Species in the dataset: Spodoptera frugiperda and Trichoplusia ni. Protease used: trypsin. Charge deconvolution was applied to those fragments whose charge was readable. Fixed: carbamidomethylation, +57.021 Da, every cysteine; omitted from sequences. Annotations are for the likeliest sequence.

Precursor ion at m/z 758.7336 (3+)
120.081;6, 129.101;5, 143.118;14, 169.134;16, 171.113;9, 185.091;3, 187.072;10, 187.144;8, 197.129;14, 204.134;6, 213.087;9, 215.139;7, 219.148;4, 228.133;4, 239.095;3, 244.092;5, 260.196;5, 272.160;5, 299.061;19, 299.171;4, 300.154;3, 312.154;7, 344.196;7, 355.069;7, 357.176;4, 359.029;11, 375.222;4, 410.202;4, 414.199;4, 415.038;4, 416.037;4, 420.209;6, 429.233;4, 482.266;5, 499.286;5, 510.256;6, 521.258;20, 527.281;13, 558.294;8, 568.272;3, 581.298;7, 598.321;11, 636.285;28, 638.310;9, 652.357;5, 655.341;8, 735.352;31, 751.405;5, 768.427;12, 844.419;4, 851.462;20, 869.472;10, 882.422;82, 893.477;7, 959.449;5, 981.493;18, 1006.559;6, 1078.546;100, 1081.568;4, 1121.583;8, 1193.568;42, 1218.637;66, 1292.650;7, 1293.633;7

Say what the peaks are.
204.134 [y2 +GK] | 420.209 [y4 +SE] | 521.258 [y5 +T] | 636.285 [y6 +D] | 735.352 [y7 +V] | 882.422 [y8 +F] | 981.493 [y9 +V] | 1078.546 [y10 +P] | 1193.568 [y11 +D] | 171.113 [b2 +AV] | 300.154 [b3 +E] | 414.199 [b4 +N] | 527.281 [b5 +L] | 598.321 [b6 +A] | 655.341 [b7 +G] | 768.427 [b8 +I] | 869.472 [b9 +T] | 129.101 [y1-H2O] | 510.256 [b5-NH3] | 581.298 [b6-NH3] | 638.310 [b7-NH3] | 751.405 [b8-NH3] | 851.462 [b9-H2O] | 143.118 [a2] | 272.160 [a3] | 499.286 [a5] | 169.134 [PV-CO internal] | 185.091 [DP-CO internal] | 187.072 [EG internal] | 187.144 [IT-CO internal] | 197.129 [PV internal] | 213.087 [DP internal] | 215.139 [IT internal] | 228.133 [NL internal] | 244.092 [EN internal] | 299.171 [NLA internal] | 312.154 [VDP internal] | 344.196 [PVF internal] | 357.176 [ENL internal] | 429.233 [TLVD internal] | 558.294 [PVFVD internal] | 120.081 [Imm-F]

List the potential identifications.
AVENLAGITLVDPVFVDTSEGK, probability 99%

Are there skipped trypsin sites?
No site was missed.

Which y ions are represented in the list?
y2, y4, y5, y6, y7, y8, y9, y10 and y11.

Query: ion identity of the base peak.
m/z 1078.546 = y10; the last 10 residues (PVFVDTSEGK), charge 1+.

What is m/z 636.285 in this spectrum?
m/z 636.285 is y6: the last 6 residues (DTSEGK), charge 1+.